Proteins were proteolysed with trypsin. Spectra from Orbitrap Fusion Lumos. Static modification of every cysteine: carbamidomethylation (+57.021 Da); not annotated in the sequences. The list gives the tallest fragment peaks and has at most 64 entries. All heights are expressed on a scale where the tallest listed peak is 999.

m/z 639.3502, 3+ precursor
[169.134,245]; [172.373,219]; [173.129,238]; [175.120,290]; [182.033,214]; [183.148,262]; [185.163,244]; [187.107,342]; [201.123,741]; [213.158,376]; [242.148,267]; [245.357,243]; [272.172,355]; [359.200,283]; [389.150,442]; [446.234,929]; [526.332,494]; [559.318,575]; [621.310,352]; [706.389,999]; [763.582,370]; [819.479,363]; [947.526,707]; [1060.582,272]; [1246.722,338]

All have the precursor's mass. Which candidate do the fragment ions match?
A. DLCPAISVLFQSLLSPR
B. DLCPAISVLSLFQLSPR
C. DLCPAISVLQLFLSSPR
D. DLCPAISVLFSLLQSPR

(C)

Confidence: firm
Identified fragments: [(175.120, "y1"), (272.172, "y2"), (359.200, "y3"), (446.234, "y4"), (559.318, "y5"), (706.389, "y6"), (819.479, "y7"), (947.526, "y8"), (1246.722, "y11"), (389.150, "b3"), (201.123, "a2"), (185.163, "int VL-CO"), (187.107, "int SV"), (213.158, "int VL"), (242.148, "int LQ")]